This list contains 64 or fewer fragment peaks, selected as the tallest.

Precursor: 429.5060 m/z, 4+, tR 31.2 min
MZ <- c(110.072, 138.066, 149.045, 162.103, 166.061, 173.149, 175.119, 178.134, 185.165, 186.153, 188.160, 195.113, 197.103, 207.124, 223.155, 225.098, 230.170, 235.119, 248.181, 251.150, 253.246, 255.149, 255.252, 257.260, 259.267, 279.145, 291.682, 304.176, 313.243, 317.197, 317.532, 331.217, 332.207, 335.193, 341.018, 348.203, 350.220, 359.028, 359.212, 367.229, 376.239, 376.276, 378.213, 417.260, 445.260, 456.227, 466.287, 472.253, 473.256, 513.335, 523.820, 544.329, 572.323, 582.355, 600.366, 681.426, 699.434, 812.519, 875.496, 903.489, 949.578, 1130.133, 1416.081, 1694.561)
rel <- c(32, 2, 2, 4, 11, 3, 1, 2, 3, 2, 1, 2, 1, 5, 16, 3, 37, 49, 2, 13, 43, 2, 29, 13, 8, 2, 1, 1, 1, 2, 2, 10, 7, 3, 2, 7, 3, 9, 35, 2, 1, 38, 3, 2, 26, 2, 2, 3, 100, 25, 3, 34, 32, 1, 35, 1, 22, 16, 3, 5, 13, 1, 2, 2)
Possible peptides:
#1 [TMT6plex]-ENVPPHLVSHK[TMT6plex], probability 0.99
Modifications: a TMT 6/10/11-plex tag on the N-terminus and a TMT 6/10/11-plex tag on K11 | Chemical formula: C72[13C]8H129N19[15N]2O20 | Monoisotopic mass: 1713.9932 Da | Precursor mass error: +1.0 ppm | Matched intensity: 77% | Taxon: Pisum sativum | Observed mass: 1713.995 Da | Residues the ladder does not order: none
Peak assignments: 110.072 (Imm-H), 195.113 (internal PP), 197.103 (internal SH-CO), 207.124 (internal PH-CO), 223.155 (internal HL-CO), 225.098 (internal SH), 230.170 (intact tag), 235.119 (internal PH), 251.150 (internal HL), 291.682 (y3-H2O++), 317.197 (y6+++), 331.217 (a1), 348.203 (internal PHL), 350.220 (y4++), 359.212 (b1), 376.276 (y1), 445.260 (a2), 456.227 (b2-NH3), 466.287 (y6-H2O++), 473.256 (b2), 513.335 (y2), 523.820 (y7++), 544.329 (a3), 572.323 (b3), 582.355 (y3-H2O), 600.366 (y3), 681.426 (y4-H2O), 699.434 (y4), 812.519 (y5), 875.496 (a6), 903.489 (b6), 949.578 (y6)

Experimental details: Material from Lathyrus oleraceus subsp. oleraceus was analysed. Conditions of this sample: material: seed protein isolate. Proteolysis was carried out with trypsin. Analysis was carried out on Q Exactive.